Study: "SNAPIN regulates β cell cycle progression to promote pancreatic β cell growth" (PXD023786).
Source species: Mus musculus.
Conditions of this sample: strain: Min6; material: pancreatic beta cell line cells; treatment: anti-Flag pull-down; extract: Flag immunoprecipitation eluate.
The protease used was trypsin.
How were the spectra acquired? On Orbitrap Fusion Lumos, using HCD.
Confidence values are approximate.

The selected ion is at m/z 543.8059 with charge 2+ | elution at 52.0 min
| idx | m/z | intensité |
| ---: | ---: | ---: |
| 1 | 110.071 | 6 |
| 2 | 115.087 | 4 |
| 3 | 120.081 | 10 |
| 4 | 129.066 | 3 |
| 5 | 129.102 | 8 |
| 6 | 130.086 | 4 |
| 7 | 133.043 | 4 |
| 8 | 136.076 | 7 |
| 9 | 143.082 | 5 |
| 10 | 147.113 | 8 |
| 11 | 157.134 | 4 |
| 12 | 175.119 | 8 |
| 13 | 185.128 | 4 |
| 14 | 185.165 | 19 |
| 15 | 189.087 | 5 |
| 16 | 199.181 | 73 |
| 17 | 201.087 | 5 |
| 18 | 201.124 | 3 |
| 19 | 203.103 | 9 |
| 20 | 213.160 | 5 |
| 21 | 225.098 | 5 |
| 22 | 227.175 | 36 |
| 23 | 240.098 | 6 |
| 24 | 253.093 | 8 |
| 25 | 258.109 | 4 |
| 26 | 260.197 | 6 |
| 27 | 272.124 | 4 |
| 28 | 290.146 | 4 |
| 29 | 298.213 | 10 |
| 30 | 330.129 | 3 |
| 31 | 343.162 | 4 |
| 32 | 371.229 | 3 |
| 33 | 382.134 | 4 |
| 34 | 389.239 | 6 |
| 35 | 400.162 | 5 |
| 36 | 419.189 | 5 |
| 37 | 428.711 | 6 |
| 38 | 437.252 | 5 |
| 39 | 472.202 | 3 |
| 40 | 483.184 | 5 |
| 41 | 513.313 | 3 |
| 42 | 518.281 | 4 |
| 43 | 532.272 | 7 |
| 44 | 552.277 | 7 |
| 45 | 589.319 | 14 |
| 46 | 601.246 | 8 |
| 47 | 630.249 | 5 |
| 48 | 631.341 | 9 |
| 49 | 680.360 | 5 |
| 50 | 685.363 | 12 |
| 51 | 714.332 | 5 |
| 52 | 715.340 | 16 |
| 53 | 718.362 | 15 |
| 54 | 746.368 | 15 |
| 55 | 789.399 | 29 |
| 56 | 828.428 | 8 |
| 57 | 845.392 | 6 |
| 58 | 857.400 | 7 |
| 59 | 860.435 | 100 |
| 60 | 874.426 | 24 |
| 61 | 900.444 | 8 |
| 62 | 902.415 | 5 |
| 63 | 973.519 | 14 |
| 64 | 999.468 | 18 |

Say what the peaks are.
  860.435 y8
  199.181 a2
  227.175 b2
  789.399 y7
  718.362 y6
  973.519 y9
  589.319 y5
  298.213 b3
  147.113 y1
  129.102 y1-18
  260.197 y2
  389.239 y3
  680.360 b7-18
  201.087 AE internal
  143.082 AA internal
  185.128 LA internal
  272.124 AAE internal
  115.087 AA-28 internal
  518.281 y4
  157.134 LA-28 internal
  130.086 y1-17
  343.162 AAEA internal
  330.129 EAE internal
  371.229 y3-18

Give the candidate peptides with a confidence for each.
LLAAEAEELK
P(correct): 99%

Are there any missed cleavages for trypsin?
Zero missed sites.